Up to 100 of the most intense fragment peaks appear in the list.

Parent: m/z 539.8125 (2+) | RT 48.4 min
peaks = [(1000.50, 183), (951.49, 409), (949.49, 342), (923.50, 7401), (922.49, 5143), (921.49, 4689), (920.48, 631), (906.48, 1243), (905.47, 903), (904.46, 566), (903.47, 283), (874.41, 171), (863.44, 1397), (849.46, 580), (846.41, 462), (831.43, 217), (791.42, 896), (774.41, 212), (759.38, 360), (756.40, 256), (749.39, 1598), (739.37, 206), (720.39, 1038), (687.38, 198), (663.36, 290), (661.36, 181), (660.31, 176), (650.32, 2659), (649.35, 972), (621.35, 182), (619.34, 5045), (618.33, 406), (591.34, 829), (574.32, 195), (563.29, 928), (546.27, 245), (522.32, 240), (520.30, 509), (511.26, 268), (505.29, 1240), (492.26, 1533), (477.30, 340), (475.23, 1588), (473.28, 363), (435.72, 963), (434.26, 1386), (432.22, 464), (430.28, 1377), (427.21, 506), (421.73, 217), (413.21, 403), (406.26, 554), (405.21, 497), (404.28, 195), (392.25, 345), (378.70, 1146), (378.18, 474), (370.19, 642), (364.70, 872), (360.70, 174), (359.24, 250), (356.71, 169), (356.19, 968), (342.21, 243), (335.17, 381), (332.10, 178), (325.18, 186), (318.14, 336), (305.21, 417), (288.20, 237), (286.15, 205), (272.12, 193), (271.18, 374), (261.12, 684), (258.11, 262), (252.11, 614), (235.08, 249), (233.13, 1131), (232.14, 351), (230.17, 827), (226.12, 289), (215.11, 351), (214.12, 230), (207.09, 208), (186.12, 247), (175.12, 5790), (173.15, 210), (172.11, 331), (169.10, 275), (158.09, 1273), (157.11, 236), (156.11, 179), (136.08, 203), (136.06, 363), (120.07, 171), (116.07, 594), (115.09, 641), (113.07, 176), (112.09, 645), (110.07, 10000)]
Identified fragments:
112.09: imm R-NH3
157.11: y1-H2O
158.09: y1-NH3
175.12: y1
271.18: y2-NH3
288.20: y2
305.21: whole tag
342.21: y3-NH3
359.24: y3
392.25: b1
430.28: y4
520.30: b2
621.35: a3
649.35: b3
687.38: y6
720.39: b4
791.42: b5
Matches: {"[+304.2071]-SQEAALR": "confident, 99%"}
PTMs: a TMTpro tag on the N-terminus
Elemental formula: C39[13C]7H80N12[15N]2O15
Theoretical neutral mass: 1077.6103 Da
Source protein: Probable ATP-dependent RNA helicase DDX27 (DDX27, Q96GQ7)
Position in protein: 300-306
Taxon: Homo sapiens
Order not fixed by the main ion series: none
Probable second peptide in the scan: [+304.2071]-EANHNVSAPYGR, charge 3, m/z 540.28; its peaks: y2 232.14, y4 492.26, b2 505.29, y5 563.29, b3 619.34, y6 650.32, y7 749.39, b4 756.40, y8 863.44, y9 1000.50

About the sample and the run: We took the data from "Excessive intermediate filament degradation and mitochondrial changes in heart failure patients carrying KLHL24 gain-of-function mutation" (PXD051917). Sample organism: Homo sapiens. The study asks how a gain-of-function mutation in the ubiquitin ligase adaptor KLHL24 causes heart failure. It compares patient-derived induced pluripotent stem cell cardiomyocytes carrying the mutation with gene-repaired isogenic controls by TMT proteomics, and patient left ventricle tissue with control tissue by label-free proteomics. Cleaved with trypsin. Fragmentation: HCD; instrument: Orbitrap Exploris 480.